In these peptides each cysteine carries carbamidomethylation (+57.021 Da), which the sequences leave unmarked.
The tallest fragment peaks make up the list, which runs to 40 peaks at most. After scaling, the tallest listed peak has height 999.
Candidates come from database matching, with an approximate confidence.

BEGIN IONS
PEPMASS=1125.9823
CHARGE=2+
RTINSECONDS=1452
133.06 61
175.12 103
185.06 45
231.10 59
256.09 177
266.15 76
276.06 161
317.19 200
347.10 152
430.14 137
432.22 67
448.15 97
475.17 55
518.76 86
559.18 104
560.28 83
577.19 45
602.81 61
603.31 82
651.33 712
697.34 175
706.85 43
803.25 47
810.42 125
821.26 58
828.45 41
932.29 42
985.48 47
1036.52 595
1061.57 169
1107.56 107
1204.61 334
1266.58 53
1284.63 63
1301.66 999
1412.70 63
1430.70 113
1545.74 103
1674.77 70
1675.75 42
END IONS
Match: DCATEEDEPPAPELHQDAAR
Posterior probability: 0.99
Molecular formula: C91H139N27O38S
Calculated monoisotopic mass: 2249.9495 Da
Bonds covered: 16 of 19
Observed mass: 2249.950 Da
Stretches of unproven order: D1-C2, P12-E13
Fragment assignments: y1 175.12, TE internal 231.10, PPA internal 266.15, b2 276.06, y3 317.19, b3 347.10, b4-H2O 430.14, y4 432.22, b4 448.15, TEED internal 475.17, b5-H2O 559.18, y5 560.28, b5 577.19, y11²⁺ 602.81, y11²⁺ M+1 603.31, y12²⁺ 651.33, y6 697.34, y13-H2O²⁺ 706.85, b7-H2O 803.25, y7 810.42, b7 821.26, b8-H2O 932.29, y9 1036.52, y10 1107.56, y11 1204.61, y12-NH3 1284.63, y12 1301.66, y13-H2O 1412.70, y13 1430.70, y14 1545.74, y15 1674.77

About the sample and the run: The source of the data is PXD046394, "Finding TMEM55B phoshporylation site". The sample was sourced from Homo sapiens. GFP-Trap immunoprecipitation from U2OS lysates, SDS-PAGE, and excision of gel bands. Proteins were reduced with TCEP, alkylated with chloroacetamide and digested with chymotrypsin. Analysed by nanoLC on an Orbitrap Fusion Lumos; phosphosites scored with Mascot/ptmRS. Sample conditions: strain: U2OS; material: cells; genotype: TMEM55B wild type-GFP expression (adenovirus); extract: GFP pull-down, gel band, chymotrypsin digest. Acquisition: HCD on Orbitrap Fusion Lumos.